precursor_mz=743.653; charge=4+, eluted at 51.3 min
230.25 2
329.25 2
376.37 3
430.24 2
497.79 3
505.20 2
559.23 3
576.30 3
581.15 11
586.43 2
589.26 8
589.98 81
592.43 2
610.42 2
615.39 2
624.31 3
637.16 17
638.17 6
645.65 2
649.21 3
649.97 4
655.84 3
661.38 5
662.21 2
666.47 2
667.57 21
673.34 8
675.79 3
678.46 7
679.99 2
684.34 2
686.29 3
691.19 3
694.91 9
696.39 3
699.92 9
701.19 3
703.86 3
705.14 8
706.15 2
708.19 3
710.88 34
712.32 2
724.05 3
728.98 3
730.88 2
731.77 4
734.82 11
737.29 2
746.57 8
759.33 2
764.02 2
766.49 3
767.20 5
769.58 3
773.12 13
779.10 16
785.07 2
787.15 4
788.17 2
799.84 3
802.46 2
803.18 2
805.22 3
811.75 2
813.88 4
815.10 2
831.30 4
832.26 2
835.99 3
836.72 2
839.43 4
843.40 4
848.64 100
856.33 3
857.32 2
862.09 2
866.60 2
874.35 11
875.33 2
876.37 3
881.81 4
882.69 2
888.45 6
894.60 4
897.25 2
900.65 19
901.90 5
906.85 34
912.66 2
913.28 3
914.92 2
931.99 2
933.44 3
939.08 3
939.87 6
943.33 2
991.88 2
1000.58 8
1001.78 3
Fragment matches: 637.16 y6; 589.98 y9^2+ +PSK[TMT6plex]; 559.23 b3 +[TMT6plex]-VTE; 874.35 b7; 848.64 b13-H3PO4^2+; 900.65 b21-H3PO4^3+; 667.57 y15-H3PO4^3+ or y14^3+; 779.10 b16^3+ or b17-H3PO4^3+; 638.17 y6 isotope; 875.33 b7 isotope
ID: [TMT6plex]-VTENGGSPQGIK[TMT6plex]S[Phospho]PSK[TMT6plex]PPGPNR (confidence 0.95)
Formula: C117[13C]12H215N33[15N]3O41P; Theoretical neutral mass: 2970.5897 Da; Source protein: Ras-responsive element-binding protein 1 (RREB1, Q92766); Protein positions: 30-51; Organism: Homo sapiens; Measured neutral mass: 2970.583 Da

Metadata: Sample species: Homo sapiens. Sample conditions: strain: HEK293T; material: cells; extract: phosphopeptide enrichment (Fe-NTA); fraction: 1. The proteins underwent trypsin digestion. The instrument in this experiment was Orbitrap Fusion Lumos; ions were fragmented by CID. Fragment tolerance: 0.5 m/z.